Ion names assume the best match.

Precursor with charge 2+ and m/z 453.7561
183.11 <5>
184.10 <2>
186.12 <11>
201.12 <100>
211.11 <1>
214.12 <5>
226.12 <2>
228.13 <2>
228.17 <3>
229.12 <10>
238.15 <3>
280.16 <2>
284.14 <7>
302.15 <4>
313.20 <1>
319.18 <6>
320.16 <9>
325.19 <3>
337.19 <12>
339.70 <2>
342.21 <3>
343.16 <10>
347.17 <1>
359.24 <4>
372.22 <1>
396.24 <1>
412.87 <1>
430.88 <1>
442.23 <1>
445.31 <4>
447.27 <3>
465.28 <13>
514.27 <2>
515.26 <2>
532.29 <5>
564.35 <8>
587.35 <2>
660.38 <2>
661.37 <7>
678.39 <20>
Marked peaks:
337.19 y2 +W[+3.9949]K
465.28 y3 +K
564.35 y4 +V
678.39 y5 +N
339.70 y5^2+
396.24 y6^2+ +I
229.12 b2 +DI
343.16 b3 +N
442.23 b4 +V
319.18 y2-18
320.16 y2-17
447.27 y3-18
661.37 y5-17
211.11 b2-18
201.12 a2
186.12 int(NV-28)
214.12 int(NV)
228.13 int(IN)
228.17 int(VK)
342.21 int(NVK)
532.29 int(NVKW[+3.9949])
Leading candidate: DINVKW[+3.9949]K
Posterior probability: 90%
Lower-ranked matches: none found
Modifications: oxidation to kynurenine on W6 | Elemental formula: C41H67N11O12 | Error: +0.6 ppm | Matched intensity: 82% | Neutral mass: 905.498 Da

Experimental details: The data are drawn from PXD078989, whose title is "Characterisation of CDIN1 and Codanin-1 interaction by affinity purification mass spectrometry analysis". Species: Homo sapiens. The sample was digested using trypsin. The fragmentation method was HCD, and the measurements were made on Q Exactive.